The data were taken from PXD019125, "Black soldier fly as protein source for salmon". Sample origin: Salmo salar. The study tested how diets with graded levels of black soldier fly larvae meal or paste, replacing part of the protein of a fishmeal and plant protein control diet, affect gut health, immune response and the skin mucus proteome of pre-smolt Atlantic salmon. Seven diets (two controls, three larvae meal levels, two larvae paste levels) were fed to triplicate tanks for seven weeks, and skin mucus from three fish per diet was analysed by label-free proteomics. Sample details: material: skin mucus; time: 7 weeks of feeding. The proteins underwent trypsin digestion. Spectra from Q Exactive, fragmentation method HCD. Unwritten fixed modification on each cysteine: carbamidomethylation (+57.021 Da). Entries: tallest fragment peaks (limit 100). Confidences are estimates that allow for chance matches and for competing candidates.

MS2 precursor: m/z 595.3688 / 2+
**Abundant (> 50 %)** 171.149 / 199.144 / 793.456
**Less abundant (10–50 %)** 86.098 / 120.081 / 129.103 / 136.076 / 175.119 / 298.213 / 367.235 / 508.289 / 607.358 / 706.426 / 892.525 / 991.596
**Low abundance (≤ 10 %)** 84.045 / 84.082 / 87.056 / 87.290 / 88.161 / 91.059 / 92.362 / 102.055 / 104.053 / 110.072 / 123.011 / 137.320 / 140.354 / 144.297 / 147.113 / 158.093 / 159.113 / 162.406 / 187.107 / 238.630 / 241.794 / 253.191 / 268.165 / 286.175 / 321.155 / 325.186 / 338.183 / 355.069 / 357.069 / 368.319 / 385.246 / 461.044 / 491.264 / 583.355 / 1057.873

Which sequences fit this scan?
  VVVVSVVGLYR | 99%

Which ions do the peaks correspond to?
175.119 -> y1+ | 338.183 -> y2+ | 508.289 -> y4+ | 607.358 -> y5+ | 706.426 -> y6+ | 793.456 -> y7+ | 892.525 -> y8+ | 991.596 -> y9+ | 199.144 -> b2+ | 298.213 -> b3+ | 158.093 -> y1-NH3+ | 321.155 -> y2-NH3+ | 491.264 -> y4-NH3+ | 171.149 -> a2+ | 159.113 -> internal-VS-CO | 187.107 -> internal-VS | 268.165 -> internal-VVS-H2O | 286.175 -> internal-VVS | 385.246 -> internal-VVVS | 86.098 -> imm. L/I | 136.076 -> imm. Y

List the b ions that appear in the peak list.
b2 and b3.

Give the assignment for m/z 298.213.
For m/z 298.213, the assignment is b3+: the first 3 residues (VVV), charge 1+.